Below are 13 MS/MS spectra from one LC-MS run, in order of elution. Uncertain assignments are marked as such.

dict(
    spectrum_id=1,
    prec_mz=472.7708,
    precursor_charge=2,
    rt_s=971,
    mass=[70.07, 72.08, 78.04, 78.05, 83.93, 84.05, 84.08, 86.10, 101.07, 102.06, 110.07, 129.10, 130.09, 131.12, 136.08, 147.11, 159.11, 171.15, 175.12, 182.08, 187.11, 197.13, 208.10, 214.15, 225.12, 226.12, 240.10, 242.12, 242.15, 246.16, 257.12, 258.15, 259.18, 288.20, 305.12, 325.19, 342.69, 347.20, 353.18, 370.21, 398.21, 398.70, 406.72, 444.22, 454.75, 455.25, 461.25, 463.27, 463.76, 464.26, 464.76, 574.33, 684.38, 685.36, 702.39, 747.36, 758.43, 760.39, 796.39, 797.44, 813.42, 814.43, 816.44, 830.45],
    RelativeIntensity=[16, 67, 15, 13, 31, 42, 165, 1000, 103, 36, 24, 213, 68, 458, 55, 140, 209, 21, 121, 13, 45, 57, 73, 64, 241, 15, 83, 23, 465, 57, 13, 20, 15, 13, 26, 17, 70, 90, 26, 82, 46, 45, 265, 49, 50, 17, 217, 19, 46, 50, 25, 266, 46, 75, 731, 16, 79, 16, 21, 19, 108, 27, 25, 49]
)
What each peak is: {"imm(Q-NH3)": 84.05, "imm(L/I)": 86.10, "imm(Q)": 101.07, "y1": 175.12, "a2": 214.15, "b2-NH3": 225.12, "b2": 242.15, "y2": 246.16, "int. QQ": 257.12, "y6-H2O²⁺": 342.69, "y3": 347.20, "b3-NH3": 353.18, "b3": 370.21, "y7-H2O²⁺": 406.72, "y4-NH3": 444.22, "y4": 461.25, "precursor-NH3²⁺": 463.76, "precursor-NH3²⁺ iso1": 464.26, "y5": 574.33, "y6-H2O": 684.38, "y6-NH3": 685.36, "y6": 702.39, "y7-NH3": 813.42, "y7": 830.45}
Candidate sequences:
1. LQQLNTAR via the M+1 peak [99%]
Modified residues: none

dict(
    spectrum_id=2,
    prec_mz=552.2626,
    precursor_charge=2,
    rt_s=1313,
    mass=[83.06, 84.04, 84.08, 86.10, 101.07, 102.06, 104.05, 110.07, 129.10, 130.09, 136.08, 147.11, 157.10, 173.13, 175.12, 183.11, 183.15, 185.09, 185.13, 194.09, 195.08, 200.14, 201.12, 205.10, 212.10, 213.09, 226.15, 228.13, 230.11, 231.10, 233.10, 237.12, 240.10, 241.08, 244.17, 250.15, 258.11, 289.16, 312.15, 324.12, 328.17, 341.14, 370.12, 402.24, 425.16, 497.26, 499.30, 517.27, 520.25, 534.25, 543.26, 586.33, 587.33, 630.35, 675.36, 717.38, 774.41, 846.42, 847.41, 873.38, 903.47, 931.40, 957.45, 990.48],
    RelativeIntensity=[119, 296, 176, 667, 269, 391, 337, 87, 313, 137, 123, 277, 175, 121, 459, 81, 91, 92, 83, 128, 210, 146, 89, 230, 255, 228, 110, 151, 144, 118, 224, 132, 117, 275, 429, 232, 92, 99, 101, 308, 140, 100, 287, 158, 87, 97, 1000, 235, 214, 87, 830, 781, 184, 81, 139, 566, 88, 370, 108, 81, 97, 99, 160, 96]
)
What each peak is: {"imm(E-H2O)": 84.04, "imm(L/I)": 86.10, "a1": 101.07, "imm(E)": 102.06, "imm(M)": 104.05, "int. SP-CO": 157.10, "y1": 175.12, "int. SP": 185.09, "int. LN-CO": 200.14, "int. LN": 228.13, "a2": 230.11, "b2-H2O": 240.10, "b2-NH3": 241.08, "y4²⁺": 250.15, "b2": 258.11, "y2": 289.16, "b3-NH3": 370.12, "y3": 402.24, "y4": 499.30, "precursor-H2O²⁺": 543.26, "y5": 586.33, "y6": 717.38, "y7": 846.42, "y8-H2O": 957.45}
Candidate sequences:
1. QT(+27.99)EMSPLNR [60%]
2. (+27.99)-QTEMSPLNR [30%]

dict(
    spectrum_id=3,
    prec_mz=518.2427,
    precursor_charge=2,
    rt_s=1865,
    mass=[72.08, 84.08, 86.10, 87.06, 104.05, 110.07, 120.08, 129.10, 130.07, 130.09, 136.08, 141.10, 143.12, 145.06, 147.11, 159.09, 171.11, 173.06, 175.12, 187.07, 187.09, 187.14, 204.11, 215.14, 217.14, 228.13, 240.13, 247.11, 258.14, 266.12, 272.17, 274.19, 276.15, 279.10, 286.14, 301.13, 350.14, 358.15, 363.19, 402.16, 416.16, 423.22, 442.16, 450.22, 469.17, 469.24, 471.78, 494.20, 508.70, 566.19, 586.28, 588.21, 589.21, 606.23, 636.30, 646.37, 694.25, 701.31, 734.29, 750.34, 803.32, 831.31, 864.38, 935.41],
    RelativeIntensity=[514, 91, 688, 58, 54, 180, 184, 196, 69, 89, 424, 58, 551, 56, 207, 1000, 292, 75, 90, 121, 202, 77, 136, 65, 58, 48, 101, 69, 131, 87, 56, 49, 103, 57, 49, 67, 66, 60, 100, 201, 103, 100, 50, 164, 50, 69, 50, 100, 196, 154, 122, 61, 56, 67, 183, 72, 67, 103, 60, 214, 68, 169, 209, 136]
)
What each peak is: {"imm(K-NH3)": 84.08, "imm(L/I)": 86.10, "imm(N)": 87.06, "y1-H2O": 129.10, "y1-NH3": 130.09, "a2": 145.06, "y1": 147.11, "imm(W)": 159.09, "b2": 173.06, "a3": 258.14, "y2": 276.15, "b3": 286.14, "y3": 363.19, "y4": 450.22, "y5": 636.30, "y6": 750.34}
Candidate sequences:
1. N(+0.98)GLNWSSEK [98%]
Modified residues: deamidation on N1 | Error: +3.8 ppm

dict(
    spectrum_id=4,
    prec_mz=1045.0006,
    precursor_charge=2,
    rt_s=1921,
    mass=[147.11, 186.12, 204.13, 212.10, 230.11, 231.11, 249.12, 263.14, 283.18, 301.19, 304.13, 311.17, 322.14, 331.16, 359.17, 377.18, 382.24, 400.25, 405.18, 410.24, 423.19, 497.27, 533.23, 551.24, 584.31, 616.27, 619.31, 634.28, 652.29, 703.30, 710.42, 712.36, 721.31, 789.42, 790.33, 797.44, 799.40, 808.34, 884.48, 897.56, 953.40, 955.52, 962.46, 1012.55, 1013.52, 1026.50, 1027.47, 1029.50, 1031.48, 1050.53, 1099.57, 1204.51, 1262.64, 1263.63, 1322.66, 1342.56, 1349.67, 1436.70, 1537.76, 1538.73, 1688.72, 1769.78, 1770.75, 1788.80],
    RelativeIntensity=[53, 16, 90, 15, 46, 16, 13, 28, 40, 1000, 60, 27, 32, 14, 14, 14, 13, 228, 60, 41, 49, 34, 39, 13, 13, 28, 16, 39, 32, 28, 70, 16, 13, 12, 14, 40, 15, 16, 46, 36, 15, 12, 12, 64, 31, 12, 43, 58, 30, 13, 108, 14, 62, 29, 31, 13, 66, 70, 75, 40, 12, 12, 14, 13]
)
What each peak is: {"y1": 147.11, "y2-H2O": 186.12, "y2": 204.13, "int. PN": 212.10, "int. TQ": 230.11, "int. FT-H2O": 231.11, "int. FT": 249.12, "y3-H2O": 283.18, "y3": 301.19, "b3-H2O": 304.13, "int. PNV": 311.17, "b3": 322.14, "int. TQT": 331.16, "int. FTQ-H2O": 359.17, "int. FTQ": 377.18, "y4-H2O": 382.24, "y4": 400.25, "b4-H2O": 405.18, "int. PNVV": 410.24, "b4": 423.19, "b5-H2O": 533.23, "b5": 551.24, "b6-H2O": 634.28, "b6": 652.29, "y7": 710.42, "b7-H2O": 721.31, "y8": 797.44, "b8-H2O": 808.34, "y9": 884.48, "y10": 955.52, "y11": 1012.55, "y12": 1099.57, "b12": 1204.51, "y13": 1262.64, "y14": 1349.67, "y15": 1436.70, "y16": 1537.76, "b17": 1688.72, "b18-H2O": 1769.78, "b18-NH3": 1770.75}
Candidate sequences:
1. SSFTQTSSYSGASSPNVVPGK via the M+1 peak [99%]
Modified residues: none

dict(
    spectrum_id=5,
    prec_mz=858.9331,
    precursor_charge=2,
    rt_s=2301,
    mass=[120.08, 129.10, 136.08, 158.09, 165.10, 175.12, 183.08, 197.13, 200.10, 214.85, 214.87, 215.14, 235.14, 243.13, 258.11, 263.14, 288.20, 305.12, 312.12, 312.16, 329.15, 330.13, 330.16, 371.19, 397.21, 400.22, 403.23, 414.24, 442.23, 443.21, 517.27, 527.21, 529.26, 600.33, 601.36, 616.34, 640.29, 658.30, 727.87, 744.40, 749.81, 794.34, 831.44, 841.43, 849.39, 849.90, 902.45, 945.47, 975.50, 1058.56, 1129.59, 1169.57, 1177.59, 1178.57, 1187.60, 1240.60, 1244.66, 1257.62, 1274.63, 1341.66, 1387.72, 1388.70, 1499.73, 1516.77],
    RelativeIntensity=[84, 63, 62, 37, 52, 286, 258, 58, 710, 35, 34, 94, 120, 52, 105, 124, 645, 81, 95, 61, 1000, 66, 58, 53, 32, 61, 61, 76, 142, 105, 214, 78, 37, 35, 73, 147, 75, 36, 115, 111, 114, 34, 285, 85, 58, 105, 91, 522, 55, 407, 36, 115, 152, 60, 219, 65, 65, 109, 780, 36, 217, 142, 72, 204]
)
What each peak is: {"imm(Y)": 136.08, "y1-NH3": 158.09, "y1": 175.12, "a2": 235.14, "b2": 263.14, "y3-NH3": 400.22, "y4-NH3": 529.26, "y13²⁺": 727.87, "y10": 1169.57, "y11": 1240.60, "y12": 1341.66}
Candidate sequences:
1. YVLTAGHC(+57.02)VIGEIER [70%]

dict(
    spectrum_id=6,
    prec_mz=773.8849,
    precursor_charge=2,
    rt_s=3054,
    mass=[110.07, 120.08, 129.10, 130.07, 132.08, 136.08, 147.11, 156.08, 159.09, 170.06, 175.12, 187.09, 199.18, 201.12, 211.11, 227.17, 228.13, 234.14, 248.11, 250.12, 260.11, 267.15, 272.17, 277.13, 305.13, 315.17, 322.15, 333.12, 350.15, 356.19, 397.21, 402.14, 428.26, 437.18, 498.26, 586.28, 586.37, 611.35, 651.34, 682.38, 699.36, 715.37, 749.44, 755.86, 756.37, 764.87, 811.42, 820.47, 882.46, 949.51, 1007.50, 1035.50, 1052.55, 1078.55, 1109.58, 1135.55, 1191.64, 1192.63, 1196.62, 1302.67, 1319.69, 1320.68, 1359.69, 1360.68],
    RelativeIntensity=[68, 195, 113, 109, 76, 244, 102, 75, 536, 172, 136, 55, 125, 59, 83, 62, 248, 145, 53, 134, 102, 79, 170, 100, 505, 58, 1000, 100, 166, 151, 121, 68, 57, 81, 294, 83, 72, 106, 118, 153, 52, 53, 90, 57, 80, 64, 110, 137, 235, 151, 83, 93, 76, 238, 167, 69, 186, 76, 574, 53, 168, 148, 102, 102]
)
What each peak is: {"y1-H2O": 129.10, "imm(Y)": 136.08, "y1": 147.11, "imm(W)": 159.09, "int. GGI": 228.13, "y2": 234.14, "int. SGGI": 315.17, "a2": 322.15, "b2": 350.15, "y3": 397.21, "y4": 498.26, "y5": 611.35, "y6": 682.38, "precursor-NH3²⁺": 764.87, "y7": 811.42, "y8": 882.46, "y10": 1052.55, "y11": 1109.58, "y12": 1196.62, "y13": 1359.69, "y13 iso1": 1360.68}
Candidate sequences:
1. WYSGGIAEAITYSK via the M+1 peak [99%]
Modified residues: none

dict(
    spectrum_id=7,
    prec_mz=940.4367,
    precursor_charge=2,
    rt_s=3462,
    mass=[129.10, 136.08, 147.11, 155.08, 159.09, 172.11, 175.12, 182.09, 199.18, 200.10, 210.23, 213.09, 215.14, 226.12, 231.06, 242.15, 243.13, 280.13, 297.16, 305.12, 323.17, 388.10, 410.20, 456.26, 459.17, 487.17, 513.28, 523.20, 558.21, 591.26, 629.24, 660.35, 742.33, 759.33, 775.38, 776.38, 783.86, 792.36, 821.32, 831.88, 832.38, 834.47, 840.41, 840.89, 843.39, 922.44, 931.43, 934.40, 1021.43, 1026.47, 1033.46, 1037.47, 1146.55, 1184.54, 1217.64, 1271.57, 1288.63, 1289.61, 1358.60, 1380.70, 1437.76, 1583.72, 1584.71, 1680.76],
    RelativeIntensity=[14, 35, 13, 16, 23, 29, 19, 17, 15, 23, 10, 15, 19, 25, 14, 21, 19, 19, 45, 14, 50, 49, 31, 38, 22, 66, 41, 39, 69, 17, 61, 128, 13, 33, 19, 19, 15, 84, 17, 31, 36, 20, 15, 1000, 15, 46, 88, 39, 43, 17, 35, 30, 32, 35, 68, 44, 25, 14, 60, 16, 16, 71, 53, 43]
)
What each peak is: {"int. GP": 155.08, "a2": 172.11, "y1": 175.12, "b2-H2O": 182.09, "b2": 200.10, "int. PQ": 226.12, "b3-NH3": 280.13, "b3": 297.16, "int. PPQ": 323.17, "int. PPQS": 410.20, "y4": 456.26, "y5": 513.28, "y6": 660.35, "y7": 775.38, "y14-NH3²⁺": 783.86, "y14²⁺": 792.36, "y15-H2O²⁺": 831.88, "y15-NH3²⁺": 832.38, "y15²⁺": 840.89, "b8": 843.39, "y8": 922.44, "precursor-H2O²⁺": 931.43, "y9": 1037.47, "y10": 1184.54, "y11": 1271.57, "y12": 1358.60, "y14": 1583.72, "y15": 1680.76}
Candidate sequences:
1. QAPPQSSFDFDFGPPSR [99%]
Modified residues: none | Error: +2.7 ppm

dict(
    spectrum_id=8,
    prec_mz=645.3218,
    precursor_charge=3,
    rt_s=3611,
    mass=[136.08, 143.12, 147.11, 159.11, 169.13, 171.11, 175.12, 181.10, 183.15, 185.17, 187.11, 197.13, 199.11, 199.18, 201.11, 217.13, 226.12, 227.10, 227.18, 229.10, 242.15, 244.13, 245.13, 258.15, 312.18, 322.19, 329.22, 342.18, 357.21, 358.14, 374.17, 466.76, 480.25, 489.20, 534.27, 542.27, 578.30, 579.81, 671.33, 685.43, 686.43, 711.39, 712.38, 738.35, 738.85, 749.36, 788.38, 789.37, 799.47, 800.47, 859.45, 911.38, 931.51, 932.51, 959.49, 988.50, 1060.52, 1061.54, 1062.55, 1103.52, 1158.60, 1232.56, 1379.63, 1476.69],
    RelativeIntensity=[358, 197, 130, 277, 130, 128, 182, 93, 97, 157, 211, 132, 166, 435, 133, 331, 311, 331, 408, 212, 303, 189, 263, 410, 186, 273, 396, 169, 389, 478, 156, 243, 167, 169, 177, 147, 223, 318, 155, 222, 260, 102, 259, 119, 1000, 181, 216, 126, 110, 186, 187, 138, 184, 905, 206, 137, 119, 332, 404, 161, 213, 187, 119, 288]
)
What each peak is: {"y1": 175.12, "b2": 242.15, "y2": 322.19, "y4": 534.27, "y5": 671.33, "y13²⁺": 789.37, "y8": 1060.52}
Candidate sequences:
1. IQLSESDVFEIHPDFR via the M+2 peak [80%]

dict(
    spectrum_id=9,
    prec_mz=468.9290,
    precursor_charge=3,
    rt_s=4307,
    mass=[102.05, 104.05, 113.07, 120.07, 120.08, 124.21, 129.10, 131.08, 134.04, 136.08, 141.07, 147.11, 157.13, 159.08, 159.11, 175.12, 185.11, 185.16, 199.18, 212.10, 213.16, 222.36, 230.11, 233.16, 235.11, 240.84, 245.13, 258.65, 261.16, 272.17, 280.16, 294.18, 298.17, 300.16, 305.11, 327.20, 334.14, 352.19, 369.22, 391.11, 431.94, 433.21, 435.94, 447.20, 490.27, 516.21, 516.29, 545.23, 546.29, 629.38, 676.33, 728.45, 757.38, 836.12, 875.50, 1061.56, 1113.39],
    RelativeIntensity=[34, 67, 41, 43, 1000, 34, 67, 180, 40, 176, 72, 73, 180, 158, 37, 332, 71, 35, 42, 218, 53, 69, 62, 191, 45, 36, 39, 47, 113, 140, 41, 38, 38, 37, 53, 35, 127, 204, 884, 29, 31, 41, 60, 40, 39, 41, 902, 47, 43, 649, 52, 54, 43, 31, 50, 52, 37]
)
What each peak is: {"imm(F)": 120.08, "a2": 131.08, "b2-H2O": 141.07, "b2": 159.08, "y1": 175.12, "y3²⁺": 185.11, "int. VI-CO": 185.16, "b3-H2O": 212.10, "int. VI": 213.16, "b3": 230.11, "int. IF-CO": 233.16, "int. FP": 245.13, "y4²⁺": 258.65, "int. IF": 261.16, "y2": 272.17, "int. IAD": 300.16, "int. ADF": 334.14, "y3-NH3": 352.19, "y3": 369.22, "int. ADFV": 433.21, "y4": 516.29, "y5": 629.38, "b7": 676.33, "y6": 728.45, "b8-H2O": 757.38, "y7": 875.50, "y9": 1061.56}
Candidate sequences:
1. GTAIADFVIFPPR via the M+1 peak [99%]
Modified residues: none

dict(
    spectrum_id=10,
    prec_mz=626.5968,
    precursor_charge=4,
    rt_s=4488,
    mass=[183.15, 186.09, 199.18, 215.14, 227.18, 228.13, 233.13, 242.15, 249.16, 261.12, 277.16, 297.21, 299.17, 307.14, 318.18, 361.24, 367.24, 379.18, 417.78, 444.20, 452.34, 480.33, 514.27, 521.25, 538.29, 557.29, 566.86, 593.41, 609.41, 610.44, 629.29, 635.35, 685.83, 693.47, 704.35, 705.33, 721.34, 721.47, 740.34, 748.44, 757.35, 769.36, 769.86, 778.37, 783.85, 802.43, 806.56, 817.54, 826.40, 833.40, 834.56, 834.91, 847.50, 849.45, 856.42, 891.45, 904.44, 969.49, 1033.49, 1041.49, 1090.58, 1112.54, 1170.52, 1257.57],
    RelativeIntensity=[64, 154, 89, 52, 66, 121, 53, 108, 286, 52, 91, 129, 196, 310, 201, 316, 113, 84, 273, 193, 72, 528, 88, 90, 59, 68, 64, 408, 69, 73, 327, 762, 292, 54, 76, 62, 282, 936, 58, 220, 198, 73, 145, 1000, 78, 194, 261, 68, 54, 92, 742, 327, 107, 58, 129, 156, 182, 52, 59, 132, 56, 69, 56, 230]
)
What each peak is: {"int. NA": 186.09, "int. LI-CO": 199.18, "int. LI": 227.18, "int. IN": 228.13, "int. LQ": 242.15, "b5²⁺": 297.21, "int. INA": 299.17, "y2": 307.14, "b6²⁺": 361.24, "b3": 367.24, "b7²⁺": 417.78, "y3": 444.20, "a4": 452.34, "b4": 480.33, "y8²⁺": 521.25, "y4": 557.29, "b10²⁺": 566.86, "b5": 593.41, "y10²⁺": 629.29, "y11²⁺": 685.83, "a6": 693.47, "y12²⁺": 721.34, "b6": 721.47, "y13-H2O²⁺": 769.36, "y13-NH3²⁺": 769.86, "y13²⁺": 778.37, "a7": 806.56, "y14-NH3²⁺": 826.40, "y6": 833.40, "b7": 834.56, "y14²⁺": 834.91, "y15²⁺": 891.45, "y7": 904.44, "y8": 1041.49, "y10": 1257.57}
Candidate sequences:
1. RPLILQLINAISEHAEFLHC(+57.02)K via the M+1 peak [99%]
Modified residues: carbamidomethylation on C20

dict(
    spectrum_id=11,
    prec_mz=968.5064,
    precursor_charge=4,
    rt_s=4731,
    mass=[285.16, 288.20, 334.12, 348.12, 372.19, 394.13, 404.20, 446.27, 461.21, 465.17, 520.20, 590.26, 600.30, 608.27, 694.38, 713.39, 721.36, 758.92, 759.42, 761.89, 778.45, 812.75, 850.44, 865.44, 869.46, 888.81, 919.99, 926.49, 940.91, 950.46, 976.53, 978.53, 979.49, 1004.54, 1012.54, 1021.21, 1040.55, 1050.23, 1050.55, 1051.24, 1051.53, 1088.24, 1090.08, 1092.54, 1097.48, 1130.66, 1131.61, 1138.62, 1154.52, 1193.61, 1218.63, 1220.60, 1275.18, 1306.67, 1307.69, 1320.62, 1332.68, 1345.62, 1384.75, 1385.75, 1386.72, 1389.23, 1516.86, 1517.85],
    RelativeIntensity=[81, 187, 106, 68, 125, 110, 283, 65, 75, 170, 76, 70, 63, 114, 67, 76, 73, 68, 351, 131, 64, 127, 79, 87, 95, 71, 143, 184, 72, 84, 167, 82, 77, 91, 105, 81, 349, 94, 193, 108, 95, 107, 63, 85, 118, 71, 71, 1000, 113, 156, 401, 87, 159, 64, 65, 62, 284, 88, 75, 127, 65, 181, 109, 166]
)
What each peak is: {"int. GNI": 285.16, "y2": 288.20, "int. MSE": 348.12, "int. LSGN": 372.19, "b5-H2O": 590.26, "b5": 608.27, "b6": 721.36, "y20³⁺": 759.42, "y12²⁺": 761.89, "y21³⁺": 812.75, "y22³⁺": 850.44, "y14²⁺": 869.46, "y23³⁺": 888.81, "y15²⁺": 919.99, "y24³⁺": 926.49, "y16²⁺": 976.53, "y27³⁺": 1021.21, "y18²⁺": 1040.55, "y28³⁺": 1050.23, "y19²⁺": 1090.08, "b10": 1092.54, "y20²⁺": 1138.62, "y21²⁺": 1218.63, "y22²⁺": 1275.18, "y23²⁺": 1332.68, "y24²⁺": 1389.23}
Candidate sequences:
1. LFMSELSGNIIDLC(+57.02)PVGALTSKPYSFTARPWEIR via the M+2 peak [90%]
Modified residues: carbamidomethylation on C14

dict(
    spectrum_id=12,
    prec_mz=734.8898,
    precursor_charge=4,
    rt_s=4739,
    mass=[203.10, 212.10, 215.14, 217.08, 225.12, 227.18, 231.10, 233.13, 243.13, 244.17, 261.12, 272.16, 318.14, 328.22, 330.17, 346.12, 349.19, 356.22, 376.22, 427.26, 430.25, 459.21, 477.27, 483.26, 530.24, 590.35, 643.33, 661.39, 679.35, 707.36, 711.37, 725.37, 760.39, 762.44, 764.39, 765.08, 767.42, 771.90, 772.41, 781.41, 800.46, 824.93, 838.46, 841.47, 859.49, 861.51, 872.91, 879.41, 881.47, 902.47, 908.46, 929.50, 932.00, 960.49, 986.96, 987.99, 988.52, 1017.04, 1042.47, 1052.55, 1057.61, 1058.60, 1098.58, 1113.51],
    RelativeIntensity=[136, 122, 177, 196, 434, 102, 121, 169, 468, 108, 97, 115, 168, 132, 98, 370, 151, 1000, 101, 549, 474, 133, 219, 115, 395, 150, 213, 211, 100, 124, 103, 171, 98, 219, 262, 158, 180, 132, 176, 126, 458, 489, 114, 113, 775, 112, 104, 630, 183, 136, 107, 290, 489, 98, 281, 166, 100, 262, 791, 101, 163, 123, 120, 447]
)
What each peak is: {"b2": 217.08, "int. GIT": 272.16, "int. PYG": 318.14, "int. ITI": 328.22, "int. TID": 330.17, "b3": 346.12, "int. EIAI": 427.26, "b4": 459.21, "b5": 530.24, "b6": 643.33, "y20³⁺": 765.08, "y13²⁺": 767.42, "y7": 800.46, "y14²⁺": 824.93, "y15²⁺": 881.47, "y8": 929.50, "y16²⁺": 932.00, "y18²⁺": 1017.04, "y9": 1057.61, "y19²⁺": 1098.58}
Candidate sequences:
1. TDEIAIPYGITIDFDTLKEPNTVTLR via the M+1 peak [99%]
Modified residues: none

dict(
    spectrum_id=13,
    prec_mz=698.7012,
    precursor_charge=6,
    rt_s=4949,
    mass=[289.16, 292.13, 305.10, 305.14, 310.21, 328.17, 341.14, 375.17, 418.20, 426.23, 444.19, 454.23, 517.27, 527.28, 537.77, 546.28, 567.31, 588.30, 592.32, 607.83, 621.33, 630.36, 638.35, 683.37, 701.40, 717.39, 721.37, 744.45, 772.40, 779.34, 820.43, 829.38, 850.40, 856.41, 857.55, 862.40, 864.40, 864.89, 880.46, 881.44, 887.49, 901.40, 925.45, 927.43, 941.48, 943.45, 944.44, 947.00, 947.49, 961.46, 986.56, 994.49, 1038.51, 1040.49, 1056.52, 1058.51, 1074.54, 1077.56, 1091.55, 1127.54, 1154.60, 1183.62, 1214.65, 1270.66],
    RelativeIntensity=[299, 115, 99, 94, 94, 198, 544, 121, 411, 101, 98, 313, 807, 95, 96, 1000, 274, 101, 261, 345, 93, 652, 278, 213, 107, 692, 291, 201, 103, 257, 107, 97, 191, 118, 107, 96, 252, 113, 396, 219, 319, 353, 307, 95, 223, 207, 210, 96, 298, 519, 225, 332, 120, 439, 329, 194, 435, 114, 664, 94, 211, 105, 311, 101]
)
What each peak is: {"y2": 289.16, "int. PEN": 341.14, "int. PNY": 375.17, "y3": 418.20, "int. LPEN": 454.23, "y4": 517.27, "y9-NH3²⁺": 537.77, "y9²⁺": 546.28, "y5": 630.36, "int. PENILA": 638.35, "b6": 683.37, "y6": 717.39, "y7": 880.46, "b8-H2O": 943.45, "b8-NH3": 944.44, "b8": 961.46, "y8": 994.49, "b9-H2O": 1056.52, "b9": 1074.54, "y9": 1091.55, "b11-H2O": 1270.66}
Candidate sequences:
1. LVINENYDIITLPENILAPTDDKEAVSIPNYSLVENR via the M+2 peak [85%]
Modified residues: none

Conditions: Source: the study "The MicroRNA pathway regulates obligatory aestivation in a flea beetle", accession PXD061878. The analysed material came from Psylliodes chrysocephalus. Sample details: material: whole body, adult females (pool of 4). The peptides result from digestion with trypsin. Instrument: Q Exactive (fragmentation by HCD).